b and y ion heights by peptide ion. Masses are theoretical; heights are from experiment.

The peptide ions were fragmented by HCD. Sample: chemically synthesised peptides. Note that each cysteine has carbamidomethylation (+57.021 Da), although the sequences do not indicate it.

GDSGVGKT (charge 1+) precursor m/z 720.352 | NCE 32
120.07 1 y1
173.06 6 b2
248.16 47 y2
260.09 10 b3
305.18 100 y3
317.11 59 b4
404.25 18 y4
416.18 49 b5
461.27 16 y5
473.20 21 b6
548.30 67 y6
601.29 14 b7
663.33 3 y7

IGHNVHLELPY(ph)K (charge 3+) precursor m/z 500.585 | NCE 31
147.11 19 y1
171.11 12 b2
244.10 5 y3(2+)
308.17 4 b3
329.67 26 b6(2+)
386.22 11 b7(2+)
390.14 8 y2
422.21 4 b4
450.74 21 b8(2+)
487.20 100 y3
490.24 8 y7(2+)
507.28 3 b9(2+)
596.79 17 y9(2+)
600.28 33 y4
658.34 18 b6
665.32 12 y10(2+)
677.32 3 b11(2+)
693.83 53 y11(2+)
729.32 18 y5
842.41 15 y6
900.47 14 b8
979.46 13 y7
1078.53 2 y8
1192.58 3 y9

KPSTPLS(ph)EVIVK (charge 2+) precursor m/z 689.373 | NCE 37
147.11 100 y1
226.15 56 b2
246.18 79 y2
359.27 24 y3
414.23 15 b4
458.33 15 y4
482.76 6 y8(2+)
587.38 6 y5
624.37 6 b6
625.33 5 y11(2+)
920.41 6 b8
964.51 9 y8
1019.48 16 b9

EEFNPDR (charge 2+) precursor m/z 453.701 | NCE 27
175.12 13 y1
251.12 2 y4(2+)
259.09 10 b2
290.15 3 y2
324.66 4 y5(2+)
387.20 100 y3
389.18 2 y6(2+)
406.16 1 b3
501.24 30 y4
648.31 39 y5
777.35 2 y6

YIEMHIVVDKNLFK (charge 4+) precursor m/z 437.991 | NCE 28
147.11 30 y1
204.14 2 y3(2+)
261.16 9 y4(2+)
277.15 17 b2
294.18 23 y2
325.21 11 y5(2+)
337.65 4 b5(2+)
382.72 9 y6(2+)
404.91 17 y10(3+)
406.20 4 b3
407.27 11 y3
432.25 17 y7(2+)
448.59 15 y11(3+)
481.79 23 y8(2+)
485.93 100 b12(3+)
491.60 30 y12(3+)
521.31 26 y4
529.30 47 y13(3+)
538.33 15 y9(2+)
606.86 57 y10(2+)
649.40 13 y5
672.38 36 y11(2+)
674.30 6 b5
728.39 11 b12(2+)
736.90 34 y12(2+)
764.43 26 y6
787.38 2 b6
863.50 21 y7
962.57 19 y8
1075.65 11 y9

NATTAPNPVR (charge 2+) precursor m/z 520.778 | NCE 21
175.12 2 y1
186.09 45 b2
287.14 18 b3
291.67 3 y5(2+)
327.19 2 y6(2+)
371.24 4 y3
377.71 1 y7(2+)
388.18 5 b4
428.24 20 y8(2+)
459.22 18 b5
463.76 4 y9(2+)
485.28 2 y4
582.34 100 y5
653.37 34 y6
670.32 1 b7
754.42 70 y7
855.47 66 y8

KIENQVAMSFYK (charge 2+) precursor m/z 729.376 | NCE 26
147.11 30 y1
242.19 20 b2
310.18 53 y2
371.23 21 b3
392.22 3 b7(2+)
457.24 20 y3
457.74 1 b8(2+)
485.27 8 b4
501.26 4 b9(2+)
544.28 42 y4
613.33 6 b5
656.32 1 b11(2+)
665.33 10 y11(2+)
675.32 27 y5
712.40 24 b6
746.35 66 y6
783.44 15 b7
845.42 41 y7
914.48 19 b8
973.48 18 y8
1001.51 21 b9
1087.52 45 y9
1148.58 39 b10
1216.57 100 y10
1311.64 20 b11
1329.65 45 y11

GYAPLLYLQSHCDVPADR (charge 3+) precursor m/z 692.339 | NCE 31
175.12 25 y1
221.09 100 b2
229.62 2 y4(2+)
290.15 2 y2
292.13 21 b3
361.18 4 y3
389.18 3 b4
458.24 62 y4
485.21 12 y8(2+)
502.27 3 b5
528.73 12 y9(2+)
557.30 36 y5
592.76 14 y10(2+)
615.35 3 b6
649.30 35 y11(2+)
672.33 12 y6
730.83 77 y12(2+)
787.38 97 y13(2+)
832.36 25 y7
843.92 39 y14(2+)
892.44 57 y15(2+)
893.44 21 b16(2+)
927.96 9 y16(2+)
969.42 16 y8
1056.45 26 y9
1184.51 15 y10
1297.60 9 y11
1460.66 6 y12
1573.74 2 y13

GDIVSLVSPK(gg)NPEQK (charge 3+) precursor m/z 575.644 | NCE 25
147.11 4 y1
173.06 6 b2
275.17 4 y2
286.14 45 b3
385.21 12 b4
472.24 5 b5
477.75 59 y7(2+)
501.27 15 y4
521.27 62 y8(2+)
570.80 30 y9(2+)
585.32 5 b6
615.31 13 y5
627.35 11 y10(2+)
670.86 100 y11(2+)
684.39 3 b7
720.40 73 y12(2+)
771.42 2 b8
776.94 13 y13(2+)
857.45 4 y6
954.50 40 y7
1041.53 50 y8
1140.60 9 y9
1253.68 2 y10

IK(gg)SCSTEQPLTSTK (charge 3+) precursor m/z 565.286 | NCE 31
147.11 8 y1
248.16 3 y2
302.15 2 b4(2+)
323.69 20 y6(2+)
335.19 7 y3
356.23 6 b2
436.24 15 y4
460.71 4 b7(2+)
524.74 2 b8(2+)
546.28 4 y10(2+)
549.32 7 y5
603.29 9 b4
646.38 100 y6
690.32 8 b5
774.44 8 y7
790.88 3 y13(2+)
791.37 16 b6
903.48 10 y8
920.41 12 b7
1004.53 2 y9
1048.47 6 b8

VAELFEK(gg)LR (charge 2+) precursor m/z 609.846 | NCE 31
171.11 40 b2
175.12 11 y1
288.20 8 y2
300.16 40 b3
403.73 5 y5(2+)
413.24 4 b4
460.27 8 y6(2+)
530.34 19 y3
560.31 4 b5
659.38 45 y4
806.45 100 y5
919.54 46 y6
1048.58 42 y7
1119.62 22 y8